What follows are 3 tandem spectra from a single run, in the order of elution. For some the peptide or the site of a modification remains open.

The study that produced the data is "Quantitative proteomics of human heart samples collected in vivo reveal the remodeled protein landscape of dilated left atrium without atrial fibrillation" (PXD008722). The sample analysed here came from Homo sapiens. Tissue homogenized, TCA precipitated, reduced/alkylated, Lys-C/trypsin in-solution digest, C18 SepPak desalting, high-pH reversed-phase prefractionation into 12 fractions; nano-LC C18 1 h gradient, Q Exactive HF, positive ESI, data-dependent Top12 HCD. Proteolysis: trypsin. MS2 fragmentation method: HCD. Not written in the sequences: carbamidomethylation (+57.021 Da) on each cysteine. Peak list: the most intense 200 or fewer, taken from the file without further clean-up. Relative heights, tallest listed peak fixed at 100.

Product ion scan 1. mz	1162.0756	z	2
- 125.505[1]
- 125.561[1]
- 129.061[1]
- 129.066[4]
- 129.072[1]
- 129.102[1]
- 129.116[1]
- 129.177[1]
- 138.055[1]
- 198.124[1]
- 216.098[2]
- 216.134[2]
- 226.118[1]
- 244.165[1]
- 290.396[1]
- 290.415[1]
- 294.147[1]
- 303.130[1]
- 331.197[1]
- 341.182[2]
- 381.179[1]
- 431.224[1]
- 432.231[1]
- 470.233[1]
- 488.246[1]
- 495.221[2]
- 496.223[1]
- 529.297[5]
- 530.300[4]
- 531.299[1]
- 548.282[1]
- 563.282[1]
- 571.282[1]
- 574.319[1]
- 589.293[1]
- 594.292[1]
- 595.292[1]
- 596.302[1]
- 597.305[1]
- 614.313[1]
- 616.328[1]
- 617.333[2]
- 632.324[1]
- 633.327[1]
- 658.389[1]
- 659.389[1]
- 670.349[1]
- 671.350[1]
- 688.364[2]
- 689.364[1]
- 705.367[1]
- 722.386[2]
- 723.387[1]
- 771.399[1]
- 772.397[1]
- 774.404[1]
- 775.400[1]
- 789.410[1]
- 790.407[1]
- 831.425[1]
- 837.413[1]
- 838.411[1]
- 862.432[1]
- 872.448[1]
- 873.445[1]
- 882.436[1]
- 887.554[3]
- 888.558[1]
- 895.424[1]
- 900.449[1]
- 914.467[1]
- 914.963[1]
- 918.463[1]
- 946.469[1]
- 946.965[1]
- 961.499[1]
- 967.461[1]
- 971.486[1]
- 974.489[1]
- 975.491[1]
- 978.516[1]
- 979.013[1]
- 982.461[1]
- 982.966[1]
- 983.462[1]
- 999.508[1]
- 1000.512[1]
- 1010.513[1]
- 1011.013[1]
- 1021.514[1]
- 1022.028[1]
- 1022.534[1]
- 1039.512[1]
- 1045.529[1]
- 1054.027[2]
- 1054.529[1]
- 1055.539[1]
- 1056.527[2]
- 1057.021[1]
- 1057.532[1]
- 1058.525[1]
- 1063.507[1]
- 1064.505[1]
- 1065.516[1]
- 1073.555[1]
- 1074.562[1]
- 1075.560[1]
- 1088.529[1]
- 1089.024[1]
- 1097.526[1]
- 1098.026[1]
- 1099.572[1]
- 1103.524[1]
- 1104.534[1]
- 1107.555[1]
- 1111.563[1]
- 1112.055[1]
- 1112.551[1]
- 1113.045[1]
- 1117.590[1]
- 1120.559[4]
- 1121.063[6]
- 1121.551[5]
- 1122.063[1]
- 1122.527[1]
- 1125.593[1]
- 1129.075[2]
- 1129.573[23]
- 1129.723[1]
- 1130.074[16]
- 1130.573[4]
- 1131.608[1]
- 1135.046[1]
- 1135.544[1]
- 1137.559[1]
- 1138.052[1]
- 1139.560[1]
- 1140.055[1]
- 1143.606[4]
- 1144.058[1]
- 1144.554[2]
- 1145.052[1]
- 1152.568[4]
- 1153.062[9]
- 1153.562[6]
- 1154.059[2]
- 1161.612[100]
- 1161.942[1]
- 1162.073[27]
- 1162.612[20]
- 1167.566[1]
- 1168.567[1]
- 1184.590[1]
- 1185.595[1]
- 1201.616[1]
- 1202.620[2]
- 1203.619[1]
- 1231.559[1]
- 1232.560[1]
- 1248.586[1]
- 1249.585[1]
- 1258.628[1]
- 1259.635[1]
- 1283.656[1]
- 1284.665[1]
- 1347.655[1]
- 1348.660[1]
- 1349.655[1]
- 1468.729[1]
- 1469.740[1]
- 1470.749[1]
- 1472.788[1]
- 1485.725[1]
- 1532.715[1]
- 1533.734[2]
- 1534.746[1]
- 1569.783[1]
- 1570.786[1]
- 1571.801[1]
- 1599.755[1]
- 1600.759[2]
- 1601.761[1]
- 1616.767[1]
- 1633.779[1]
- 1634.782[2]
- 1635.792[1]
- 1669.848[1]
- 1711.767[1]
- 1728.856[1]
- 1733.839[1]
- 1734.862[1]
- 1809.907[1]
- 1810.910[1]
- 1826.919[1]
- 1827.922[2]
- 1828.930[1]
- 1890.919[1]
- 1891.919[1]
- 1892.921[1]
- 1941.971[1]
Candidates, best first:
  NTSKGTVTGQVQ(deam)GPEDKVNSM(ox)K selected as M+1 | 0.70
  NTSKGTVTGQVQGPEDKVNSM(ox)K selected as M+2 | 0.15
Observed mass: 2322.137 Da (M+1 peak)
Peaks accounted for, taking the likeliest candidate: y2 at 294.147; y3 at 381.179; y4 at 495.221; y5 at 594.292; y6 at 722.386; y7 at 837.413; y9 at 1063.507; y11 at 1249.585; y12 at 1348.660; y14 at 1533.734; y15 at 1634.782; y16 at 1733.839; y18 at 1891.919; y18^2 at 946.469; y19^2 at 1010.513; y20^2 at 1054.027; y21^2 at 1104.534; b2 at 216.098; b3 at 303.130; b4 at 431.224; b5 at 488.246; b6 at 589.293; b7 at 688.364; b8 at 789.410; b10 at 974.489; b11 at 1073.555; b12 at 1202.620; b13 at 1259.635; b15 at 1485.725; b16 at 1600.759; b17 at 1728.856; b18 at 1827.922; b18^2 at 914.467; b19 at 1941.971; b19^2 at 971.486; b21^2 at 1088.529; y1-H2O at 129.102; y6-CH4SO at 658.389; y6-NH3 at 705.367; y9-CH4SO at 999.508; y10-NH3 at 1103.524; y11-H2O at 1231.559; y11-NH3 at 1232.560; y15-H2O at 1616.767; y16-CH4SO at 1669.848; y20-CH4SO^2 at 1022.028; y20-NH3^2 at 1045.529; b5-H2O at 470.233; b6-H2O at 571.282; b7-H2O at 670.349; b8-H2O at 771.399; b11-NH3 at 1056.527; b12-H2O at 1184.590; b18-H2O at 1809.907; precursor-CH4SO^2 at 1129.573; precursor-H2O^2 at 1152.568; precursor-NH3^2 at 1153.062; b4 M+1 at 432.231; y4 M+1 at 496.223; y5 M+1 at 595.292; y6-CH4SO M+1 at 659.389; b7-H2O M+1 at 671.350; b7 M+1 at 689.364; y6 M+1 at 723.387; b8-H2O M+1 at 772.397; b8 M+1 at 790.407; y7 M+1 at 838.411; b18^2 M+1 at 914.963; y18^2 M+1 at 946.965; b10 M+1 at 975.491; y9-CH4SO M+1 at 1000.512; y19^2 M+1 at 1011.013; y20-CH4SO^2 M+1 at 1022.534; y20^2 M+1 at 1054.529; b11-NH3 M+1 at 1057.532; y9 M+1 at 1064.505; y9 M+2 at 1065.516; b11 M+1 at 1074.562; b11 M+2 at 1075.560; b21^2 M+1 at 1089.024; precursor-CH4SO^2 M+1 at 1130.074; precursor-CH4SO^2 M+2 at 1130.573; precursor-NH3^2 M+1 at 1153.562; precursor-NH3^2 M+2 at 1154.059; b12-H2O M+1 at 1185.595; b12 M+1 at 1203.619; y12 M+1 at 1349.655; y14 M+1 at 1534.746; b16 M+1 at 1601.761; y15 M+1 at 1635.792; b18-H2O M+1 at 1810.910; b18 M+1 at 1828.930; y18 M+1 at 1892.921

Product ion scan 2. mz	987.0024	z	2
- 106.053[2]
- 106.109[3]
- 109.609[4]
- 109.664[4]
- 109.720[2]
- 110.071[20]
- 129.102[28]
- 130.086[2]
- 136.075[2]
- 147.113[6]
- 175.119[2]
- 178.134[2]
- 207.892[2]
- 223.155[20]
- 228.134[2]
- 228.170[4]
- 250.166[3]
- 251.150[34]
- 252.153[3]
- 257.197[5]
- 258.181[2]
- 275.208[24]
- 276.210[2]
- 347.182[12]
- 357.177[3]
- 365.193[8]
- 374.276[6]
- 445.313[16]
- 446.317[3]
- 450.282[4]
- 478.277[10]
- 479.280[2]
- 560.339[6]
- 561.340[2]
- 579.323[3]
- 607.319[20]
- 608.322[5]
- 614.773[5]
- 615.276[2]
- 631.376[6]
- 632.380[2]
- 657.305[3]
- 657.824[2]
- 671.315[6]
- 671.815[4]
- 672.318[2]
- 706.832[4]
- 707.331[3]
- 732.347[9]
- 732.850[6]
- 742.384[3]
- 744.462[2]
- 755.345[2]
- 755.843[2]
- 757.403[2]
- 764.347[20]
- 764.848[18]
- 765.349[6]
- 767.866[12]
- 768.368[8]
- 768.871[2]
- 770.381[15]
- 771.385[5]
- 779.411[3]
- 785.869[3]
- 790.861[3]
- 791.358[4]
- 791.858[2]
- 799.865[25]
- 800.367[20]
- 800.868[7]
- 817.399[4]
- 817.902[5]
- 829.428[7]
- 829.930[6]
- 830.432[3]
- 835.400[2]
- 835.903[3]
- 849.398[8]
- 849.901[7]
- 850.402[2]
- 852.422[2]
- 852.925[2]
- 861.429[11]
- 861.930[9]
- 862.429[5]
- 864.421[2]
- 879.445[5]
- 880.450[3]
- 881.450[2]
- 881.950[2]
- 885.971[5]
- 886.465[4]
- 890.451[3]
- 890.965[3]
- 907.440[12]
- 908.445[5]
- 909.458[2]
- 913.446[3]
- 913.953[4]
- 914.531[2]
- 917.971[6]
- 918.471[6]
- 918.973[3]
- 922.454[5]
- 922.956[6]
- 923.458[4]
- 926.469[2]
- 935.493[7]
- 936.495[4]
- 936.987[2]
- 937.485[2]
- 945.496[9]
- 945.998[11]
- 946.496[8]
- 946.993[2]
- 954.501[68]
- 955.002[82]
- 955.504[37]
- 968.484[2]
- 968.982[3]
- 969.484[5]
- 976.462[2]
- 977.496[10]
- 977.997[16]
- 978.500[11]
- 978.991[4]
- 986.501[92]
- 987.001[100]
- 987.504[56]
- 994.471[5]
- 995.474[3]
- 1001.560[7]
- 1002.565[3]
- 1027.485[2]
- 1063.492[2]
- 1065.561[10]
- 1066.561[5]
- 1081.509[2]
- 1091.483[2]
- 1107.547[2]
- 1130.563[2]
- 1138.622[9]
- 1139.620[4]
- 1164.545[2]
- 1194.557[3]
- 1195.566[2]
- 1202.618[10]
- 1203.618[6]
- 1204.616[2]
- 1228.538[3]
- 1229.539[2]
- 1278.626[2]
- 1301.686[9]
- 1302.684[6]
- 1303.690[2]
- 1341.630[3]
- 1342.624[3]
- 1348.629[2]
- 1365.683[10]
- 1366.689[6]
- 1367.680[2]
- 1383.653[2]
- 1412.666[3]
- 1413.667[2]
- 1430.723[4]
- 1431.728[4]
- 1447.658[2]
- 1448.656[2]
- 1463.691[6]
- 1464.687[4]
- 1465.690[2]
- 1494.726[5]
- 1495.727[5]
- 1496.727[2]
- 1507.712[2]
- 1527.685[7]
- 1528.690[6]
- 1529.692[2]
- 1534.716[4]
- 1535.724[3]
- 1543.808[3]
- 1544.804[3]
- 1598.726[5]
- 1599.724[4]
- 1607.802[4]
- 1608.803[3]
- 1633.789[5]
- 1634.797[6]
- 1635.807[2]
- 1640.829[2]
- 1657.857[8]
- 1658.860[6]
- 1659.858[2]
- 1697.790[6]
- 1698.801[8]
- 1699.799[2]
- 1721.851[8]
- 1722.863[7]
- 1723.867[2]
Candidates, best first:
  HLNLEYHSSM(ox)IADAVKK selected as M+1 | 0.99
Formula: C86H138N24O27S; Monoisotopic mass: 1970.9884 Da; Observed mass: 1971.990 Da (M+1 peak)
Peaks accounted for: y1 at 147.113; y2 at 275.208; y3 at 374.276; y4 at 445.313; y5 at 560.339; y6 at 631.376; y7 at 744.462; y10 at 1065.561; y11 at 1202.618; y12 at 1365.683; y13 at 1494.726; y14 at 1607.802; y15 at 1721.851; y15^2 at 861.429; y16^2 at 917.971; b2 at 251.150; b3 at 365.193; b4 at 478.277; b5 at 607.319; b6 at 770.381; b7 at 907.440; b8 at 994.471; b9 at 1081.509; b10 at 1228.538; b10^2 at 614.773; b11 at 1341.630; b11^2 at 671.315; b12 at 1412.666; b12^2 at 706.832; b13 at 1527.685; b13^2 at 764.347; b14 at 1598.726; b14^2 at 799.865; b15 at 1697.790; b15^2 at 849.398; b16^2 at 913.446; y1-H2O at 129.102; y1-NH3 at 130.086; y2-H2O at 257.197; y2-NH3 at 258.181; y9-CH4SO at 914.531; y10-CH4SO at 1001.560; y11-CH4SO at 1138.622; y12-CH4SO at 1301.686; y13-CH4SO at 1430.723; y14-CH4SO at 1543.808; y15-CH4SO at 1657.857; y15-CH4SO^2 at 829.428; y15-H2O^2 at 852.422; y16-CH4SO^2 at 885.971; b3-H2O at 347.182; b8-H2O at 976.462; b9-H2O at 1063.492; b10-CH4SO at 1164.545; b13-CH4SO at 1463.691; b13-H2O^2 at 755.345; b14-H2O^2 at 790.861; b14-NH3^2 at 791.358; b15-CH4SO at 1633.789; a2 at 223.155; a4 at 450.282; a5 at 579.323; a6 at 742.384; a7 at 879.445; precursor-CH4SO^2 at 954.501; precursor-H2O^2 at 977.496; precursor^2 at 986.501; int(LN) at 228.134; int(VK) at 228.170; int(NLE) at 357.177; immonium H at 110.071; immonium Y at 136.075; b2 M+1 at 252.153; y2 M+1 at 276.210; y4 M+1 at 446.317; b4 M+1 at 479.280; y5 M+1 at 561.340; b5 M+1 at 608.322; b10^2 M+1 at 615.276; y6 M+1 at 632.380; b11^2 M+1 at 671.815; b11^2 M+2 at 672.318; b12^2 M+1 at 707.331; b13-H2O^2 M+1 at 755.843; b13^2 M+1 at 764.848; b13^2 M+2 at 765.349; b6 M+1 at 771.385; b14-NH3^2 M+1 at 791.858; b14^2 M+1 at 800.367; b14^2 M+2 at 800.868; y15-CH4SO^2 M+1 at 829.930; y15-CH4SO^2 M+2 at 830.432; b15^2 M+1 at 849.901; b15^2 M+2 at 850.402; y15-H2O^2 M+1 at 852.925; y15^2 M+1 at 861.930; y15^2 M+2 at 862.429; a7 M+1 at 880.450; a7 M+2 at 881.450; b7 M+1 at 908.445; b16^2 M+1 at 913.953; y16^2 M+1 at 918.471; y16^2 M+2 at 918.973; precursor-CH4SO^2 M+1 at 955.002; precursor-CH4SO^2 M+2 at 955.504; precursor-H2O^2 M+1 at 977.997; precursor-H2O^2 M+2 at 978.500; precursor^2 M+1 at 987.001; precursor^2 M+2 at 987.504; b8 M+1 at 995.474; y10-CH4SO M+1 at 1002.565; y10 M+1 at 1066.561; y11-CH4SO M+1 at 1139.620; y11 M+1 at 1203.618; y11 M+2 at 1204.616; b10 M+1 at 1229.539; y12-CH4SO M+1 at 1302.684; y12-CH4SO M+2 at 1303.690; b11 M+1 at 1342.624; y12 M+1 at 1366.689; b12 M+1 at 1413.667; y13-CH4SO M+1 at 1431.728; b13-CH4SO M+1 at 1464.687; b13-CH4SO M+2 at 1465.690; y13 M+1 at 1495.727; y13 M+2 at 1496.727; b13 M+1 at 1528.690; b13 M+2 at 1529.692; y14-CH4SO M+1 at 1544.804; b14 M+1 at 1599.724; y14 M+1 at 1608.803; b15-CH4SO M+1 at 1634.797; b15-CH4SO M+2 at 1635.807; y15-CH4SO M+1 at 1658.860; y15-CH4SO M+2 at 1659.858; b15 M+1 at 1698.801; b15 M+2 at 1699.799; y15 M+1 at 1722.863; y15 M+2 at 1723.867

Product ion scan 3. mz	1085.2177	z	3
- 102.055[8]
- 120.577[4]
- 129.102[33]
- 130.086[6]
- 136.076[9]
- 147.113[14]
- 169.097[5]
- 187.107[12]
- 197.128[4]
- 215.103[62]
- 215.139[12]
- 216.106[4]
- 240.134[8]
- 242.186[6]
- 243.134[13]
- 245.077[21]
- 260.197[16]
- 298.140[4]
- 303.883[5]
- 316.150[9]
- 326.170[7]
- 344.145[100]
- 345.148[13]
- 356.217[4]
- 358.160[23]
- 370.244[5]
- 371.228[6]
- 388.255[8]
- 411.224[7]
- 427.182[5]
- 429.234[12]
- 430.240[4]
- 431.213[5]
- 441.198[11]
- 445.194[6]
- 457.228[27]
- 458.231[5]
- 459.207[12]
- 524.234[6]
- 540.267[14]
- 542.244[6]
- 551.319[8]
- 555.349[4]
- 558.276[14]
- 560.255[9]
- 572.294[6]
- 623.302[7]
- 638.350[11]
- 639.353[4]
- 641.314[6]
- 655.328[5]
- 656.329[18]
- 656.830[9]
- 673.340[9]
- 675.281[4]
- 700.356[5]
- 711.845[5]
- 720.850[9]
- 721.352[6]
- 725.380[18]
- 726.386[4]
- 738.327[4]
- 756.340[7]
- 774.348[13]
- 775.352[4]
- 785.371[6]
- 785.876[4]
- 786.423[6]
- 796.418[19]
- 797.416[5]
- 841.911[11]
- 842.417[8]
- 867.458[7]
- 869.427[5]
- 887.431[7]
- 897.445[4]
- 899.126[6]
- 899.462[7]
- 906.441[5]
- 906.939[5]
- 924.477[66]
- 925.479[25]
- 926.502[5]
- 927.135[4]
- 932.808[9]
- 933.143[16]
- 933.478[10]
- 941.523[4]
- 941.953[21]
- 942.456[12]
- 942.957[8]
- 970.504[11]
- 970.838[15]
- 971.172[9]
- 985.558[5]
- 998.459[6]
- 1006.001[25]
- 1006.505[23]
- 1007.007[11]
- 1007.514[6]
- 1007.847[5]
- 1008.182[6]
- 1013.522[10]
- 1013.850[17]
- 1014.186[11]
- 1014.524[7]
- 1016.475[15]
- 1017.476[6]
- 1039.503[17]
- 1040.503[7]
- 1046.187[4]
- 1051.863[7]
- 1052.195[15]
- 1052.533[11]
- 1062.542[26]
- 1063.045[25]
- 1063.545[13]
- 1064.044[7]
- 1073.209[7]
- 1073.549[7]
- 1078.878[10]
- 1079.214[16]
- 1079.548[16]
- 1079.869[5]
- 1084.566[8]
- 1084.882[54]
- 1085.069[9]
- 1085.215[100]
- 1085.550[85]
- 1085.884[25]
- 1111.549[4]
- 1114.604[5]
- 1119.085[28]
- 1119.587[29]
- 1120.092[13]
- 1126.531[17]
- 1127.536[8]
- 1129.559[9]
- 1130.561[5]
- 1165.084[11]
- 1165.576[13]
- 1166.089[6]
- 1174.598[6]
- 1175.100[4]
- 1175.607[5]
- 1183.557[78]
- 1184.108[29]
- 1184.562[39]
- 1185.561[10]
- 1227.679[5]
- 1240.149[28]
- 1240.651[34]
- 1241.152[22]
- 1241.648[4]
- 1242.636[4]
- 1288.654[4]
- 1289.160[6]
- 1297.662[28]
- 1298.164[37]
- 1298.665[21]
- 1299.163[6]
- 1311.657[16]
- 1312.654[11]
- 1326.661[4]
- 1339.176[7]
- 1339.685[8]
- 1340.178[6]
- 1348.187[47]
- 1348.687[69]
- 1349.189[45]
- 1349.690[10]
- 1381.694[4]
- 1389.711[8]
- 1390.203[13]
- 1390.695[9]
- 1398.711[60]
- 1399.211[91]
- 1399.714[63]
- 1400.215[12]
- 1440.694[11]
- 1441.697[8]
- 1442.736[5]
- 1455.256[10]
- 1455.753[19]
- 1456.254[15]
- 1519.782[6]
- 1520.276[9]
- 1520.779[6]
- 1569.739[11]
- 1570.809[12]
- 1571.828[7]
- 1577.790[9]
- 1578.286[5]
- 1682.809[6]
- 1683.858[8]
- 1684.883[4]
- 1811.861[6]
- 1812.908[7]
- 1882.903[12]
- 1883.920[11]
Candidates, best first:
  VDELTTDLEILKAEIEEKGSDGAASSYQLK selected as M+1 | 0.99
Formula: C140H230N34O54; Monoisotopic mass: 3251.6297 Da; Observed mass: 3252.631 Da (M+1 peak)
Peaks accounted for: y1 at 147.113; y2 at 260.197; y3 at 388.255; y4 at 551.319; y5 at 638.350; y6 at 725.380; y7 at 796.418; y8 at 867.458; y9 at 924.477; y10 at 1039.503; y11 at 1126.531; y12 at 1183.557; y13 at 1311.657; y13^2 at 656.329; y14 at 1440.694; y14^2 at 720.850; y15 at 1569.739; y15^2 at 785.371; y16 at 1682.809; y16^2 at 841.911; y17 at 1811.861; y17^2 at 906.441; y18 at 1882.903; y18^2 at 941.953; y19^2 at 1006.001; y20^2 at 1062.542; y21^2 at 1119.085; y23^2 at 1240.149; y24^2 at 1297.662; y25^2 at 1348.187; y26^2 at 1398.711; y27^2 at 1455.256; y27^3 at 970.504; y28^2 at 1519.782; y28^3 at 1013.522; y29^3 at 1051.863; b2 at 215.103; b3 at 344.145; b4 at 457.228; b5 at 558.276; b7 at 774.348; b8 at 887.431; b9 at 1016.475; b10 at 1129.559; b11 at 1242.636; b14 at 1570.809; b21^2 at 1165.084; y1-H2O at 129.102; y1-NH3 at 130.086; y2-H2O at 242.186; y3-H2O at 370.244; y3-NH3 at 371.228; y14-H2O^2 at 711.845; y22-H2O^2 at 1174.598; y24-H2O^2 at 1288.654; y25-H2O^2 at 1339.176; y26-H2O^2 at 1389.711; b5-H2O at 540.267; b6-H2O at 641.314; b7-H2O at 756.340; b8-H2O at 869.427; b9-H2O at 998.459; b10-H2O at 1111.549; a2 at 187.107; a3 at 316.150; a4 at 429.234; precursor-H2O^3 at 1078.878; precursor^3 at 1084.882; int(LT-H2O) at 197.128; int(LT) at 215.139; int(EL) at 243.134; int(DE) at 245.077; int(LEI) at 356.217; int(DEL) at 358.160; int(LTTD) at 431.213; int(DELT) at 459.207; immonium E at 102.055; immonium Y at 136.076; b2 M+1 at 216.106; b3 M+1 at 345.148; a4 M+1 at 430.240; b4 M+1 at 458.231; y5 M+1 at 639.353; y13^2 M+1 at 656.830; y14^2 M+1 at 721.352; y6 M+1 at 726.386; b7 M+1 at 775.352; y15^2 M+1 at 785.876; y7 M+1 at 797.416; y16^2 M+1 at 842.417; y17^2 M+1 at 906.939; y9 M+1 at 925.479; y18^2 M+1 at 942.456; y18^2 M+2 at 942.957; y27^3 M+1 at 970.838; y27^3 M+2 at 971.172; y19^2 M+1 at 1006.505; y19^2 M+2 at 1007.007; y19^2 M+3 at 1007.514; y28^3 M+1 at 1013.850; y28^3 M+2 at 1014.186; y28^3 M+3 at 1014.524; b9 M+1 at 1017.476; y10 M+1 at 1040.503; y29^3 M+1 at 1052.195; y29^3 M+2 at 1052.533; y20^2 M+1 at 1063.045; y20^2 M+2 at 1063.545; y20^2 M+3 at 1064.044; precursor-H2O^3 M+1 at 1079.214; precursor-H2O^3 M+2 at 1079.548; precursor^3 M+1 at 1085.215; precursor^3 M+2 at 1085.550; precursor^3 M+3 at 1085.884; y21^2 M+1 at 1119.587; y21^2 M+2 at 1120.092; y11 M+1 at 1127.536; b10 M+1 at 1130.561; b21^2 M+1 at 1165.576; y22-H2O^2 M+1 at 1175.100; y22-H2O^2 M+2 at 1175.607; y12 M+1 at 1184.562; y12 M+2 at 1185.561; y23^2 M+1 at 1240.651; y23^2 M+2 at 1241.152; y23^2 M+3 at 1241.648; y24-H2O^2 M+1 at 1289.160; y24^2 M+1 at 1298.164; y24^2 M+2 at 1298.665; y24^2 M+3 at 1299.163; y13 M+1 at 1312.654; y25-H2O^2 M+1 at 1339.685; y25-H2O^2 M+2 at 1340.178; y25^2 M+1 at 1348.687; y25^2 M+2 at 1349.189; y25^2 M+3 at 1349.690; y26-H2O^2 M+1 at 1390.203; y26-H2O^2 M+2 at 1390.695; y26^2 M+1 at 1399.211; y26^2 M+2 at 1399.714; y26^2 M+3 at 1400.215; y14 M+1 at 1441.697; y27^2 M+1 at 1455.753; y27^2 M+2 at 1456.254; y28^2 M+1 at 1520.276; y28^2 M+2 at 1520.779; y18 M+1 at 1883.920